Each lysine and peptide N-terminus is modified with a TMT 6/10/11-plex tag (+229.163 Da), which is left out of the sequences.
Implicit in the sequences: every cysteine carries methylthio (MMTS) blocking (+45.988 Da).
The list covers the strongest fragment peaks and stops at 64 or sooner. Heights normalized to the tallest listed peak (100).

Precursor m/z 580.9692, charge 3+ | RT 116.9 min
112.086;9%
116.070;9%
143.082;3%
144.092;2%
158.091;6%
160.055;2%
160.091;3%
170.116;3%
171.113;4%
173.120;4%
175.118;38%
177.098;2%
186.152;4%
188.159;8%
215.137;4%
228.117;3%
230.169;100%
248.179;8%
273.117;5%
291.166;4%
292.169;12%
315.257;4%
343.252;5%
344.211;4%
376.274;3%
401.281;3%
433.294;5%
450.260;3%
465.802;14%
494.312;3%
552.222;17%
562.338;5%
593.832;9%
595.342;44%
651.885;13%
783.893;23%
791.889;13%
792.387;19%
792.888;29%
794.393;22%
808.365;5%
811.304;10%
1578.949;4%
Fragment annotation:
112.086 immonium R-NH3
158.091 y_1-NH3
175.118 y_1
230.169 cleaved tag
273.117 y_2-NH3
315.257 a_1
343.252 b_1
401.281 b_3^2+
465.802 b_4^2+
494.312 b_5^2+
552.222 y_4
595.342 b_7^2+
651.885 b_8^2+
783.893 b_10^2+
811.304 y_7
ID: LKTEGSDLCDR
Posterior probability: 99%
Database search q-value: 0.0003; Order taken from the database: K2-T3, S6-D7, C9-D10

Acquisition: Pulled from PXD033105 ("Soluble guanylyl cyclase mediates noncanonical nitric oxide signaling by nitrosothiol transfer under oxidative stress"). Species in the dataset: Mus musculus and Rattus norvegicus. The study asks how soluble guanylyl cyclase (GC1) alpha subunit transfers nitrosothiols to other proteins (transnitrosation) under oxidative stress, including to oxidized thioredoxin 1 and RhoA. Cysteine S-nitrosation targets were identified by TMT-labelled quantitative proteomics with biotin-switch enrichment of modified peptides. enzyme=trypsin. The spectra were recorded on Q Exactive HF.